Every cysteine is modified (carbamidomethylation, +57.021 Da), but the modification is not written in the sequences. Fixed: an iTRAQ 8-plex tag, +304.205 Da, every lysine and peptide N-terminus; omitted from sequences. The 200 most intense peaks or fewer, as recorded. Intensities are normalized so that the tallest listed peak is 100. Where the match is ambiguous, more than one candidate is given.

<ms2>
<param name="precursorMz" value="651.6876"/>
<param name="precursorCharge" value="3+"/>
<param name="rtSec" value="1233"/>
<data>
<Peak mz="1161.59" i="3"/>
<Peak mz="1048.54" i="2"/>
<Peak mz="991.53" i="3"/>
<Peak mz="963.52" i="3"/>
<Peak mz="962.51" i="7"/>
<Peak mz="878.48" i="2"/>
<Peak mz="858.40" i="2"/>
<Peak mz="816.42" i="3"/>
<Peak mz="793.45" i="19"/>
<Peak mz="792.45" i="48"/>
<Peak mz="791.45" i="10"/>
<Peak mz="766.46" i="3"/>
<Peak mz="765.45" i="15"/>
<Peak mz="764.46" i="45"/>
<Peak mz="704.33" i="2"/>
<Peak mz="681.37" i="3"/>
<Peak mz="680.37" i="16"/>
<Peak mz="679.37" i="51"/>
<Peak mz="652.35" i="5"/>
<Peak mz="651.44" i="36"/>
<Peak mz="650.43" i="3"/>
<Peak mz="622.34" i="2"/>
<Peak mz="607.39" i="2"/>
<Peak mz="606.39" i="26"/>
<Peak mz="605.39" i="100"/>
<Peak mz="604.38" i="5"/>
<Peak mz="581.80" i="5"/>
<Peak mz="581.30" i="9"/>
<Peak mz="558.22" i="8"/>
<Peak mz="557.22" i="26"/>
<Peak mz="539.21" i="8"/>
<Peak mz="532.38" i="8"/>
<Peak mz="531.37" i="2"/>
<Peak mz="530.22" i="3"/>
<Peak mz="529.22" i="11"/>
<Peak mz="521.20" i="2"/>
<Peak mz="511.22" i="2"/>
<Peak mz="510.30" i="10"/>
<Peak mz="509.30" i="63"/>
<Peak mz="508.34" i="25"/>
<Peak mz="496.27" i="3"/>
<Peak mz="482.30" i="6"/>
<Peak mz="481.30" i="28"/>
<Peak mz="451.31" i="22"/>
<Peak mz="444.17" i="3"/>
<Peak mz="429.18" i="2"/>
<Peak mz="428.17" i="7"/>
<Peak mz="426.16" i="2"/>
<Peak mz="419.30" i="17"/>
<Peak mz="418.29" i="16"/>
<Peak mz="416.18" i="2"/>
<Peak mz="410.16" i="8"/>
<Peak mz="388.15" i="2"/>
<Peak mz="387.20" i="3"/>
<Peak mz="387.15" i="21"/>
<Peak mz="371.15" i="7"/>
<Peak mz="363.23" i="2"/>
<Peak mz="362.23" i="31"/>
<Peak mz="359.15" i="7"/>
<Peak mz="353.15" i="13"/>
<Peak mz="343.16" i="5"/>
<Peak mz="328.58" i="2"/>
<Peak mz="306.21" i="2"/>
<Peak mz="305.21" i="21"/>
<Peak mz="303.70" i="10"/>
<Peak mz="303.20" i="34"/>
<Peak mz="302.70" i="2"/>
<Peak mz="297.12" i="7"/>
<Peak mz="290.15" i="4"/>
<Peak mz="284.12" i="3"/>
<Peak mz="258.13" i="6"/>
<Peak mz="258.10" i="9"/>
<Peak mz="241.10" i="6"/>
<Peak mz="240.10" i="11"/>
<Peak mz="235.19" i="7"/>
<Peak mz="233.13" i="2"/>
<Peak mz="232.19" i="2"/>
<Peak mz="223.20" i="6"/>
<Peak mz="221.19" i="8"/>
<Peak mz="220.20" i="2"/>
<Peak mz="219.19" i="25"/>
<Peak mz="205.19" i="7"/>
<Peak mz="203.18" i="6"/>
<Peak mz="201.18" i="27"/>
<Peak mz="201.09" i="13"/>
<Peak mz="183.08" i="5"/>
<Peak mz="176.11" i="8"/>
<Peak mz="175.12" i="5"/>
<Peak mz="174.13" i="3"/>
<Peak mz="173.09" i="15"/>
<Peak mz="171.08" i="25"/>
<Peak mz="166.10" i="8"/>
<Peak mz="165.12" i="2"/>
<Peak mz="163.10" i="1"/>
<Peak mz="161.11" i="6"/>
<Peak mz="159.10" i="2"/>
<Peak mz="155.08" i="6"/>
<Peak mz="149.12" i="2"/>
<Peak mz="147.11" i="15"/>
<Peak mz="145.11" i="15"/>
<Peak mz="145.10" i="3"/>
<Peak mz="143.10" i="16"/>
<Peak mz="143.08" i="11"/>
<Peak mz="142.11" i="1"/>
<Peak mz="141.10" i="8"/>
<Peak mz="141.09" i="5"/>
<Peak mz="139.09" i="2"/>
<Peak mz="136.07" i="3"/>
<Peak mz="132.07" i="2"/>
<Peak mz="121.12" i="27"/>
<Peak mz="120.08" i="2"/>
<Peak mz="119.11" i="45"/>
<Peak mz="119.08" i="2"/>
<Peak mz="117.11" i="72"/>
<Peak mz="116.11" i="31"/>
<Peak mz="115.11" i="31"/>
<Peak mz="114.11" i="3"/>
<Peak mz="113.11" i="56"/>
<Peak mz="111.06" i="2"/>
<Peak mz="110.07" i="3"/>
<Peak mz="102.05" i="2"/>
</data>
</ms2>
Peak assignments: {"102.05": "immonium E", "113.11": "reporter ion", "114.11": "reporter ion", "115.11": "reporter ion", "116.11": "reporter ion", "117.11": "reporter ion", "119.11": "reporter ion", "121.12": "reporter ion", "143.08": "internal P[Oxidation]G-CO", "155.08": "internal PG", "171.08": "internal P[Oxidation]G", "173.09": "internal P[Oxidation]S-CO", "183.08": "internal P[Oxidation]S-H2O", "201.09": "internal P[Oxidation]S", "284.12": "internal P[Oxidation]GP[Oxidation]", "303.20": "y(3)++", "303.70": "y(3)++ M+1", "305.21": "cleaved tag", "306.21": "cleaved tag M+1", "362.23": "b(1)", "363.23": "b(1) M+1", "371.15": "internal P[Oxidation]GP[Oxidation]S", "428.17": "internal P[Oxidation]GP[Oxidation]SG", "429.18": "internal P[Oxidation]GP[Oxidation]SG M+1", "451.31": "y(1)", "481.30": "a(2)", "482.30": "a(2) M+1", "496.27": "y(7)++", "508.34": "y(2)", "509.30": "b(2)", "510.30": "b(2) M+1", "557.22": "internal P[Oxidation]GP[Oxidation]SGE", "558.22": "internal P[Oxidation]GP[Oxidation]SGE M+1", "581.30": "y(9)++", "581.80": "y(9)++ M+1", "605.39": "y(3)", "606.39": "y(3) M+1", "607.39": "y(3) M+2", "622.34": "b(3)", "679.37": "b(4)", "680.37": "b(4) M+1", "681.37": "b(4) M+2", "764.46": "a(5)", "765.45": "a(5) M+1", "766.46": "a(5) M+2", "791.45": "y(5)", "792.45": "b(5)", "793.45": "b(5) M+1", "878.48": "y(6)", "962.51": "b(7)", "963.52": "b(7) M+1", "991.53": "y(7)", "1048.54": "y(8)", "1161.59": "y(9)"}
Leading candidate: GFP[Oxidation]GLP[Oxidation]GP[Oxidation]SGEPGK
Match confidence: fairly confident, 90%
Mods: oxidation on P3, oxidation on P6 and oxidation on P8
Mass error: -2.8 ppm
Explained intensity: 70%
Bond coverage: 12 of 13
Protein: Collagen type I alpha 1 (COLlA1, E2GK07)
Residues: 956-969
Species: Ctenopharyngodon idella
Measured neutral mass: 1952.041 Da
Stretches of unproven order: G10-E11

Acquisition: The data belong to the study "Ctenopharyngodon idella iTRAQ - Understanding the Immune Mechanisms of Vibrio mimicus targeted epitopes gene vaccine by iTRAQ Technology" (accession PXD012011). Origin (species): Ctenopharyngodon idella. Proteins were digested with trypsin. Note that the instrument was Q Exactive.